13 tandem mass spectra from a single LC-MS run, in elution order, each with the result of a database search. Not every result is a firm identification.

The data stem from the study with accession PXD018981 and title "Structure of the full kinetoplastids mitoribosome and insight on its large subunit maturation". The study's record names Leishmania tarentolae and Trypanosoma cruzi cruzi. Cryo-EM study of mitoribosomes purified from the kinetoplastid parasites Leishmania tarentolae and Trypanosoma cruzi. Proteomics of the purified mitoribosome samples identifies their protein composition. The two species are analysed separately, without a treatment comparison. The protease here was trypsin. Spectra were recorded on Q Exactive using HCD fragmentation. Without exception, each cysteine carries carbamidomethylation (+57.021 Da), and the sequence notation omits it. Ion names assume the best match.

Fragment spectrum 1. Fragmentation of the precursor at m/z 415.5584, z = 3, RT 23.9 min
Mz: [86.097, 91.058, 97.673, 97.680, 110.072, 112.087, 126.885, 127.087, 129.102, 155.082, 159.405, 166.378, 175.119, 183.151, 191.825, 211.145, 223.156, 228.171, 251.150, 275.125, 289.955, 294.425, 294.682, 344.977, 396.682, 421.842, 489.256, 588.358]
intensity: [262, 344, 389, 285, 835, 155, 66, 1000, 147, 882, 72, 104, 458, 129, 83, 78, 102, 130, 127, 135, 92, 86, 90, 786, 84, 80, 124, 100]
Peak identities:
y1 175.119
y5 588.358
y5(2+) 294.682
y8(2+) 489.256
b2 155.082
a2 127.087
internal PL-CO 183.151
internal PL 211.145
internal LH-CO 223.156
internal LH 251.150
internal HH 275.125
L/I immonium 86.097
H immonium 110.072
R-NH3 immonium 112.087
Candidates:
1. GPLHHDGVTRR 90%

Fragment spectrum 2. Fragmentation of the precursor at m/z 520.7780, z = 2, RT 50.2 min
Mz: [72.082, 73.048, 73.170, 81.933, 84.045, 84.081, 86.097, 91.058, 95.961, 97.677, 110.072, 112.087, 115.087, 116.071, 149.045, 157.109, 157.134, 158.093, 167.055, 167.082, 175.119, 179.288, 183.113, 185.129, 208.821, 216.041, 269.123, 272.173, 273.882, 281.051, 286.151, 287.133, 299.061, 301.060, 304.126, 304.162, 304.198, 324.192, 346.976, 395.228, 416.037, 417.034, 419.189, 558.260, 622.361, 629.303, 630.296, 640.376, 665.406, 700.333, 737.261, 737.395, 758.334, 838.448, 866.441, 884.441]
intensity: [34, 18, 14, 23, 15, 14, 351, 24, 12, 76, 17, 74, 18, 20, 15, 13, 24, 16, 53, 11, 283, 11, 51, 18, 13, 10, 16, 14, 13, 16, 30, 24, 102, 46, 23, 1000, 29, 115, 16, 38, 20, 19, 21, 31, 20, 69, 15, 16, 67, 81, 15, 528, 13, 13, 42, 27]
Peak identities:
y1 175.119
y2 304.162
y3 419.189
b3 324.192
b4 395.228
b7 737.395
b8 866.441
y1-H2O 157.109
y1-NH3 158.093
y2-H2O 286.151
y2-NH3 287.133
y4-NH3 558.260
y5-NH3 629.303
y6-NH3 700.333
a1 84.045
a2 183.113
a8 838.448
internal LA-CO 157.134
internal LA 185.129
V immonium 72.082
L/I immonium 86.097
R-NH3 immonium 112.087
Candidates:
1. (pyro)-QVLAARDER 99%

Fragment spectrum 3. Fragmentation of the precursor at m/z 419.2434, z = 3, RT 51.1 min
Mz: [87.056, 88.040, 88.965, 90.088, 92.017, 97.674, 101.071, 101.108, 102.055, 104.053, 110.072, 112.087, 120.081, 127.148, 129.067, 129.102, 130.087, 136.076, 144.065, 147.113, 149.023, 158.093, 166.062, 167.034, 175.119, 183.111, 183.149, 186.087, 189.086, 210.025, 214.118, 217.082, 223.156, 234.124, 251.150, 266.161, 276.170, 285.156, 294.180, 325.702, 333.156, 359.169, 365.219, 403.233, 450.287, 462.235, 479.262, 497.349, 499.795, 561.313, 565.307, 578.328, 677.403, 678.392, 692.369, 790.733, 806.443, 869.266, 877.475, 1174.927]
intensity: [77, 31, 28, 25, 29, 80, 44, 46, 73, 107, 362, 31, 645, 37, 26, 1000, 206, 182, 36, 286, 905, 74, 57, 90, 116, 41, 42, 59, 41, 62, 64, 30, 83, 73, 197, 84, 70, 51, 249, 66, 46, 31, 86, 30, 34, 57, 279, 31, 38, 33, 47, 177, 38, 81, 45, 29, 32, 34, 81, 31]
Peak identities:
y1 147.113
y2 294.180
y3 365.219
y3(2+) 183.111
y4 479.262
y5 578.328
y6 677.403
y7 806.443
y8 877.475
b2 251.150
b4 450.287
b6 678.392
y1-H2O 129.102
y1-NH3 130.087
y2-H2O 276.170
y4-NH3 462.235
b5-H2O 561.313
a2 223.156
internal NA-CO 158.093
internal NA 186.087
internal VN 214.118
internal HK 266.161
internal VNA 285.156
internal NAF 333.156
N immonium 87.056
K immonium 101.108
E immonium 102.055
H immonium 110.072
F immonium 120.081
Candidates:
1. LHKAEVVNAFK 99%

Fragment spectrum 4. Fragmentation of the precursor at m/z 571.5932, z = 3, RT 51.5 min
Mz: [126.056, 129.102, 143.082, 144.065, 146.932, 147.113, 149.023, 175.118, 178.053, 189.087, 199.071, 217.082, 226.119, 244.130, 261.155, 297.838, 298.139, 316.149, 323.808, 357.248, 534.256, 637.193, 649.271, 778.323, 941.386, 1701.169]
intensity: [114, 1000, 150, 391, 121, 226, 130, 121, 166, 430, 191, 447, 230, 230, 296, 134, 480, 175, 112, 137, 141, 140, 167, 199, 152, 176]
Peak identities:
y1 147.113
y2 261.155
y5 534.256
y6 649.271
y7 778.323
y8 941.386
b2 217.082
b3 316.149
y1-H2O 129.102
y2-NH3 244.130
b2-H2O 199.071
b3-H2O 298.139
a2 189.087
internal AA 143.082
Candidates:
1. DTVAAADKYEDASDNK 99%

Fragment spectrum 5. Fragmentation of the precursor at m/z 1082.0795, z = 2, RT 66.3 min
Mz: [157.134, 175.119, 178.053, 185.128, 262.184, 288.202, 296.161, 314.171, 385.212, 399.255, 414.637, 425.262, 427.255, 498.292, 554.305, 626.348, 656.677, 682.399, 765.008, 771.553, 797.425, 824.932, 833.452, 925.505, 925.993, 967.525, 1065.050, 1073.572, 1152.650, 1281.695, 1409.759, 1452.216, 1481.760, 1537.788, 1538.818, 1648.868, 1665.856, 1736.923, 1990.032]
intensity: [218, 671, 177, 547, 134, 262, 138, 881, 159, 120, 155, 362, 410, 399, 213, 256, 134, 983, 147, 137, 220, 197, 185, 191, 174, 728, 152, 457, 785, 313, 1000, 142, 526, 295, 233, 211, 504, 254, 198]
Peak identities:
y1 175.119
y2 288.202
y3 425.262
y4 554.305
y5 682.399
y6 797.425
y8 967.525
y10 1152.650
y11 1281.695
y13 1409.759
y14 1537.788
y15 1665.856
y16 1736.923
y17(2+) 925.505
b2 185.128
b3 314.171
b4 427.255
b5 498.292
b6 626.348
b15 1481.760
y15-NH3(2+) 824.932
b3-H2O 296.161
a2 157.134
precursor-NH3(2+) 1073.572
Candidates:
1. ALELAQQGAEGKGLDKEHLR 99%

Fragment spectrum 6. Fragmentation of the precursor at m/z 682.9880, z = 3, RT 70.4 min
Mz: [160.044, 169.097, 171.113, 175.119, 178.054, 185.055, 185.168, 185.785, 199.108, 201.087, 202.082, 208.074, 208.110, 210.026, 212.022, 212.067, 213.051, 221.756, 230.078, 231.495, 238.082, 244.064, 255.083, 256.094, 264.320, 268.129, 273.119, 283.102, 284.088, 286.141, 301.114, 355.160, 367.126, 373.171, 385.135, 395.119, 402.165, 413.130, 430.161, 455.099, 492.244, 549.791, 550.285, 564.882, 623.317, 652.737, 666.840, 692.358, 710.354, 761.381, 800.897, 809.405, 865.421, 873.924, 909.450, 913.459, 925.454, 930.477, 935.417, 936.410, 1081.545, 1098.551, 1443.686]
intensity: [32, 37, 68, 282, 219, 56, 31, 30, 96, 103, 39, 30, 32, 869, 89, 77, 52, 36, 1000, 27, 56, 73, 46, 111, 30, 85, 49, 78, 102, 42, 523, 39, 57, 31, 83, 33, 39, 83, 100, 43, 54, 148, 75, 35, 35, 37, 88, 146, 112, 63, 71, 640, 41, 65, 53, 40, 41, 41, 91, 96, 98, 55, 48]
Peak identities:
y1 175.119
y9 930.477
y11(2+) 549.791
y12(2+) 623.317
y13(2+) 666.840
y14(2+) 710.354
y16(2+) 809.405
y17(2+) 873.924
y18(2+) 909.450
b2 230.078
b3 301.114
b4 430.161
y9-NH3 913.459
y11-NH3 1081.545
y16-NH3(2+) 800.897
y17-NH3(2+) 865.421
b2-H2O 212.067
b2-NH3 213.051
b3-H2O 283.102
b3-NH3 284.088
b4-NH3 413.130
a2 202.082
a3 273.119
a4 402.165
internal PA 169.097
internal PT-CO 171.113
internal PT 199.108
internal AE 201.087
internal PTS-H2O 268.129
internal PTS 286.141
internal PTSS 373.171
Candidates:
1. DNAEPTSSFPAPSAATGRDR 90%

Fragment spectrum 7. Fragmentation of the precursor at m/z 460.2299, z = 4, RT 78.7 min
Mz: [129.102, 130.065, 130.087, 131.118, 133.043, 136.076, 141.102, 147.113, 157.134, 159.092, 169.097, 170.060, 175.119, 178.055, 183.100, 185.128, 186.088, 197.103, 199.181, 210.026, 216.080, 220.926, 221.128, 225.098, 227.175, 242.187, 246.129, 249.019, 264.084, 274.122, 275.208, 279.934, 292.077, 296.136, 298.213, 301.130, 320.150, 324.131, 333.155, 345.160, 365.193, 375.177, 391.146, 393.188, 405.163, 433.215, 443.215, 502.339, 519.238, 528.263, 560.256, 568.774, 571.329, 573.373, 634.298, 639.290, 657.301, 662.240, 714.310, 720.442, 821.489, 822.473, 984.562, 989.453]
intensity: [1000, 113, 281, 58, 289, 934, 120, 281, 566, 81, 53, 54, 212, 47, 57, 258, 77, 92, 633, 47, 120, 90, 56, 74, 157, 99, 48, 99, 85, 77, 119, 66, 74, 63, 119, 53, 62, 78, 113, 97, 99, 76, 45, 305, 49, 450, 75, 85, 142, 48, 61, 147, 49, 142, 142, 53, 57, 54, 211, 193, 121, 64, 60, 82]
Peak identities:
y1 175.119
y3 443.215
y6(2+) 433.215
y8(2+) 519.238
y9(2+) 568.774
y10(2+) 634.298
y11(2+) 714.310
b2 227.175
b3 298.213
b5 571.329
y9-NH3(2+) 560.256
a2 199.181
internal ALC 345.160
internal CMV 391.146
internal LCM 405.163
C(cam) immonium 133.043
Candidates:
1. IIALCMVGDHREHMR 99%

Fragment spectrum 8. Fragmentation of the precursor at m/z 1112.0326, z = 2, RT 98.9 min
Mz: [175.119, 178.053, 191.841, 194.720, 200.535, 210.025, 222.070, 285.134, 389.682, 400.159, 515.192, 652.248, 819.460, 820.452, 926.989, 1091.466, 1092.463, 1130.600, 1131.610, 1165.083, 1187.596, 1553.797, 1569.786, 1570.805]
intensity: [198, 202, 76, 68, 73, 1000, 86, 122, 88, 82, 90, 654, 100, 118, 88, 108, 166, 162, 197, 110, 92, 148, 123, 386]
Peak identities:
y1 175.119
y6 819.460
b2 285.134
b3 400.159
b5 652.248
b9 1091.466
internal FDHD 515.192
Candidates:
1. HFDHDPNLDVVDLNRFNR 90%

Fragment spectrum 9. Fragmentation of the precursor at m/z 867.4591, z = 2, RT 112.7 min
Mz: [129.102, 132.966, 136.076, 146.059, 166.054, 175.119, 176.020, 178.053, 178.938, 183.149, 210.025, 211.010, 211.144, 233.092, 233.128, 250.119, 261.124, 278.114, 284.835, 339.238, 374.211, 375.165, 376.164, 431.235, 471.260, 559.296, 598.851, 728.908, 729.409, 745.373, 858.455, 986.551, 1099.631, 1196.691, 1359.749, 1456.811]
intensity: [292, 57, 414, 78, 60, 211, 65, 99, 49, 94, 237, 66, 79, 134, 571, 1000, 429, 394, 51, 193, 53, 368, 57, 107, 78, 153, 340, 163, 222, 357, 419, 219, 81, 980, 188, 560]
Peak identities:
y1 175.119
y3 374.211
y4 431.235
y5 559.296
y6 745.373
y7 858.455
y8 986.551
y9 1099.631
y10 1196.691
y10(2+) 598.851
y11 1359.749
y12 1456.811
y12(2+) 728.908
b2 278.114
b3 375.165
a2 250.119
internal PL-CO 183.149
internal PL 211.144
internal YP-CO 233.128
internal YP 261.124
internal PLK 339.238
internal PYPL 471.260
Y immonium 136.076
y12(2+)+i 729.409
Candidates:
1. NYPYPLKLWQGAQR 99%

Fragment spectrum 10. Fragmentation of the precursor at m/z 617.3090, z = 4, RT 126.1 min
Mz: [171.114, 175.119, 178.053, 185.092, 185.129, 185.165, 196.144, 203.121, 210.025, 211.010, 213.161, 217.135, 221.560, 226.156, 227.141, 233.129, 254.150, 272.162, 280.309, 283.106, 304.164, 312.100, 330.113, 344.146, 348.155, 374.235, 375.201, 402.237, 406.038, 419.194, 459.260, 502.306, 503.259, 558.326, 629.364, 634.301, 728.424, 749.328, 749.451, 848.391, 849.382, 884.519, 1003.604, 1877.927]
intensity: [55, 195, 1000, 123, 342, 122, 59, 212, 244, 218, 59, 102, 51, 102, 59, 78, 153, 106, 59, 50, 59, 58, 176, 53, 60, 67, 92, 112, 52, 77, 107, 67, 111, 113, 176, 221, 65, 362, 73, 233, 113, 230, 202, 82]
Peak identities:
y1 175.119
y2 304.164
y3 375.201
y4 503.259
y5 634.301
y6 749.328
y7 848.391
b3 344.146
Candidates:
1. LDDLKRLDAYGNPFVDMQAER 90%

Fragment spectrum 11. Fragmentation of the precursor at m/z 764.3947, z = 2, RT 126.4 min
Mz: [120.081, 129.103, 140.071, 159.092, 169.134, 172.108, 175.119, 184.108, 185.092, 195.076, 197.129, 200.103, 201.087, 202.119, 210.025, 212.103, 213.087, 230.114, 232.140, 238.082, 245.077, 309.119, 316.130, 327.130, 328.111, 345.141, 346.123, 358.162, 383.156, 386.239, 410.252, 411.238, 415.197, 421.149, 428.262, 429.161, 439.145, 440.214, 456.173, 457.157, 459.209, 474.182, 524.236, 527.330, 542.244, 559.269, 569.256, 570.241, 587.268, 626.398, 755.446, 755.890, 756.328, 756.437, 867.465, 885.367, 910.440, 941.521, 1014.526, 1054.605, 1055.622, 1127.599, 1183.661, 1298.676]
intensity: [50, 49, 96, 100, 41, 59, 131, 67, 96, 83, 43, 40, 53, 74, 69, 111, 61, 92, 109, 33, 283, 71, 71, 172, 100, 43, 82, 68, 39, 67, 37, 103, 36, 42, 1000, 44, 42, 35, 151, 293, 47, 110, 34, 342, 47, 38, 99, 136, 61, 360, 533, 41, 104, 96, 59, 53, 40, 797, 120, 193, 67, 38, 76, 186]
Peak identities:
y1 175.119
y2 232.140
y4 428.262
y5 527.330
y6 626.398
y7 755.446
y8 941.521
y9 1054.605
y11 1298.676
b2 230.114
b3 345.141
b4 474.182
b5 587.268
y4-H2O 410.252
y4-NH3 411.238
b2-H2O 212.103
b2-NH3 213.087
b3-H2O 327.130
b3-NH3 328.111
b4-H2O 456.173
b4-NH3 457.157
b5-H2O 569.256
b5-NH3 570.241
b7-NH3 885.367
a2 202.119
a5 559.269
internal VP-CO 169.134
internal VP 197.129
internal DE 245.077
internal WE 316.130
internal TDE 346.123
internal DEL 358.162
internal WEV 415.197
internal TDEL 459.209
W immonium 159.092
Candidates:
1. QTDELWEVVPVGR 99%

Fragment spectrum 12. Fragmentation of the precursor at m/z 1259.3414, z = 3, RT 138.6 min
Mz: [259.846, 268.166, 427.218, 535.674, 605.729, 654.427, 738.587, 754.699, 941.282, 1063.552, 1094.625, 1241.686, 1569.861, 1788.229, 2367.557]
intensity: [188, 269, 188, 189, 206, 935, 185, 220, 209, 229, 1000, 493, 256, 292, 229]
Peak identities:
y6 654.427
y10 1094.625
y11 1241.686
y14 1569.861
b3 268.166
internal PLTD 427.218
Candidates:
1. GLPLTDPAKTGANTNGAAAVSWLKEAFPDIDPVAVLR 60%
2. none of these 40%

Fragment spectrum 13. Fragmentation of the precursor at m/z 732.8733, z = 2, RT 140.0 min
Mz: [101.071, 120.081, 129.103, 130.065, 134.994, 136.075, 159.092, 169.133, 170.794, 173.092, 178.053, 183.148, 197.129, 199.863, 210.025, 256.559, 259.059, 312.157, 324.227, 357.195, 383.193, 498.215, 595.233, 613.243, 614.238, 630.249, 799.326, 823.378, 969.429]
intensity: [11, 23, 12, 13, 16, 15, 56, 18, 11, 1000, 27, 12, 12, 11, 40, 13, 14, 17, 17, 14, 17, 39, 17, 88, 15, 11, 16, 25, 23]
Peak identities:
y2 173.092
b3 357.195
b9 969.429
internal PV-CO 169.133
internal PV 197.129
internal PVD 312.157
internal PLI 324.227
internal PVDA 383.193
internal PVDADD 613.243
W immonium 159.092
Candidates:
1. LGWPVDADDPLIPG 60%
2. none of these 40%